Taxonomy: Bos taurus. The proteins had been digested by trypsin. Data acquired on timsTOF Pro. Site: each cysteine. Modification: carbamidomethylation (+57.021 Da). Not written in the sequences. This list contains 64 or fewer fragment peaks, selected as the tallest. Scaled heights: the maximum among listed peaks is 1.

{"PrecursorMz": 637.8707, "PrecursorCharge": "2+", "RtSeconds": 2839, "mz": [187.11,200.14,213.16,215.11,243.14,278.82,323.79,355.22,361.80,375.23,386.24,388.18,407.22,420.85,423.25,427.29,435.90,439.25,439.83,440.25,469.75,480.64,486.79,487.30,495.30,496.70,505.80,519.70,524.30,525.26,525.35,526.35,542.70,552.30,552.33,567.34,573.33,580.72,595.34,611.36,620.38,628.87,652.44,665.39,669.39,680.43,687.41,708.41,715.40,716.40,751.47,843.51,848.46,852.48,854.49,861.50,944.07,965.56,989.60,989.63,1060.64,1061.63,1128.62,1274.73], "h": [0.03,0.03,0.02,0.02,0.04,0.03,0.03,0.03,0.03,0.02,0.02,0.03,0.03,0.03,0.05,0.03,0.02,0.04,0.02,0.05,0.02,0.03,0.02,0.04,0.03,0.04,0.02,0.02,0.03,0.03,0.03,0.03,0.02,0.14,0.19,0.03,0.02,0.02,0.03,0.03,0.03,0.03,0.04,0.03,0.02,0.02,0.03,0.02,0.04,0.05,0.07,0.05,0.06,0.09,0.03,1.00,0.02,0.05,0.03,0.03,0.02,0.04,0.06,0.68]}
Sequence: DVAKPVIELYK
Estimated confidence: confident
Modified residues: none
Intensity explained: 64%
Protein's organism: Bos taurus
Observed mass: 1273.727 Da
What each peak is:
a(2) 187.11
y(3) 423.25
y(8)-NH3^2+ 486.79
y(8)^2+ 495.30
y(4) 552.30
internal PVIEL 552.33
p-H2O^2+ 628.87
y(5) 665.39
internal PVIELY 715.40
y(7)-H2O 843.51
b(8) 852.48
y(7) 861.50
b(9) 965.56
y(8) 989.60
y(9) 1060.64
b(10) 1128.62
p 1274.73